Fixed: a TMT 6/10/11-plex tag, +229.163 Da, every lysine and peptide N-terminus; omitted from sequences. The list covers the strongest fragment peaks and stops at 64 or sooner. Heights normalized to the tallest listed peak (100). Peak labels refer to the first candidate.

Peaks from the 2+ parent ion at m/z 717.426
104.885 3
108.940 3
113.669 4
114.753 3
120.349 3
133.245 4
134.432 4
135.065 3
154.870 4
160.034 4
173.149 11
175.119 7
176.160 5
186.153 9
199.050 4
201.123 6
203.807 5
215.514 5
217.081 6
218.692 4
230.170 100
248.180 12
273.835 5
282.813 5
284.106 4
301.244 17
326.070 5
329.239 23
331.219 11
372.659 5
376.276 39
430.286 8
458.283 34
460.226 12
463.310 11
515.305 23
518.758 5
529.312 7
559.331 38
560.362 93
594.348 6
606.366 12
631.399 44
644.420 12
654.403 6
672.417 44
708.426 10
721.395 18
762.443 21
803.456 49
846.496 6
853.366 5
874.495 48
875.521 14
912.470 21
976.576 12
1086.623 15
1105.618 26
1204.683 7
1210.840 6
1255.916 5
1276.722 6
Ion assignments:
376.276 → y1
463.310 → y2
560.362 → y3
631.399 → y4
762.443 → y5
875.521 → y6
976.576 → y7
1105.618 → y8
329.239 → b1
458.283 → b2
559.331 → b3
672.417 → b4
803.456 → b5
874.495 → b6
654.403 → b4-H2O
301.244 → a1
430.286 → a2
644.420 → a4
846.496 → a6
708.426 → precursor-H2O++
230.170 → whole tag
Potential peptides:
1. VETLMAPSK [almost certain, 99%]
Monoisotopic mass: 1432.8365 Da; Explained intensity: 69%; Bonds covered: 8 of 8

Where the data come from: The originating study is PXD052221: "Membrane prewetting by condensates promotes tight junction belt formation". Biological source: Canis lupus familiaris. Recorded for this sample: strain: MDCK-II. Protease used: trypsin. Instrument for these spectra: Orbitrap Fusion Lumos.